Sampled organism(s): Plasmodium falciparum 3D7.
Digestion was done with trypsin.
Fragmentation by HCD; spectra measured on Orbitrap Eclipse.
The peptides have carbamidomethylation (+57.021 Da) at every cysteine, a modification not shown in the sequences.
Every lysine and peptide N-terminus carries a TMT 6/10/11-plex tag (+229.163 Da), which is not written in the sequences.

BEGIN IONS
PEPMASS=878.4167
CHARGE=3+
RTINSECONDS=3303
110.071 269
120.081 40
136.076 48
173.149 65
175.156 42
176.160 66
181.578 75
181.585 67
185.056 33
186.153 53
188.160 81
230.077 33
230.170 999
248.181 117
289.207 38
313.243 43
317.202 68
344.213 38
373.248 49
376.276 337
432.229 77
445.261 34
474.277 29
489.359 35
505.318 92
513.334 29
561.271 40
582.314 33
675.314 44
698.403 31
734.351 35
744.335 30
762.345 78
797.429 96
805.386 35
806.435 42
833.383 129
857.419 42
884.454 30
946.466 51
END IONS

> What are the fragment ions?
- 376.276: y1 +K
- 373.248: y4 2+ +VNR
- 474.277: y6 2+ +SD
- 582.314: y8 2+ +SE
- 317.202: b1 +S
- 432.229: b2 +D
- 561.271: b3 +E
- 675.314: b4 +N
- 762.345: b5 +S
- 833.383: b6 +A
- 946.466: b7 +I
- 744.335: b5-H2O
- 289.207: a1
- 734.351: a5
- 805.386: a6
- 120.081: immonium F
- 230.170: intact tag

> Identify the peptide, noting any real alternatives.
  SDENSAIFM(ox)DDSESDVNRK | 0.99

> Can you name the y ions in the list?
y1, y4, y6 and y8.

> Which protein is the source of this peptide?
tyrosine--tRNA ligase (PF3D7_0807900, Q8IAR7), residues 251 to 269.

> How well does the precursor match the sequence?
Error in ppm: -1.7 (calculated m/z 878.4182).

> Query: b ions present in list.
b1, b2, b3, b4, b5, b6 and b7.